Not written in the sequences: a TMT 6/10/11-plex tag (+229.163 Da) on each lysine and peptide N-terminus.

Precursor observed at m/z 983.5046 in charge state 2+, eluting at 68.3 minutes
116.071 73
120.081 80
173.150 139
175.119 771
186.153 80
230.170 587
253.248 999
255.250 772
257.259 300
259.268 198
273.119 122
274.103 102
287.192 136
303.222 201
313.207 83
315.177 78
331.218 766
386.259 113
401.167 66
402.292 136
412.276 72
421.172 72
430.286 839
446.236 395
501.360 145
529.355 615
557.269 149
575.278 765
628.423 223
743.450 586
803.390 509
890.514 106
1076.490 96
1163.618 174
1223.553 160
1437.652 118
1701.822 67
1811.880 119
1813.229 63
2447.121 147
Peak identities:
- 175.119: y1 +R
- 446.236: y4 +GVD
- 575.278: y5 +E
- 803.390: y7 +LD
- 1076.490: y10 +TGD
- 1223.553: y11 +F
- 1437.652: y13 +VD
- 331.218: b1 +T
- 430.286: b2 +V
- 529.355: b3 +V
- 628.423: b4 +V
- 743.450: b5 +D
- 890.514: b6 +F
- 1163.618: b9 +TGD
- 273.119: y2-17
- 557.269: y5-18
- 412.276: b2-18
- 303.222: a1
- 402.292: a2
- 501.360: a3
- 274.103: int(TGD)
- 401.167: int(GDLD)
- 421.172: int(DFTG)
- 120.081: immonium F
- 230.170: intact tag
Match: TVVVDFTGDLDEGVDR
Confidence in the match: 99%
Mods: only the fixed ones
Mass error: +2.7 ppm
Backbone bonds with an ion: 10 of 15
Protein: Very-long-chain 3-oxoacyl-CoA reductase 1 (KIW84_052811, A0A9D4WR45)
Organism: Pisum sativum
Measured neutral mass: 1964.995 Da
Residues the ladder does not order: T7-D9, L10-D11, G13-D15

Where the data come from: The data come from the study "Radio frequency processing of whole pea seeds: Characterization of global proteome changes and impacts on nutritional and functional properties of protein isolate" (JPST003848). Sample species: Lathyrus oleraceus subsp. oleraceus. Protein isolate from pea seeds, TMT labelling, fractionation into 8 fractions per plex, LC-MS/MS on Q Exactive. The sample: material: seed protein isolate. The peptides come from proteins digested with trypsin. Instrument of acquisition: Q Exactive.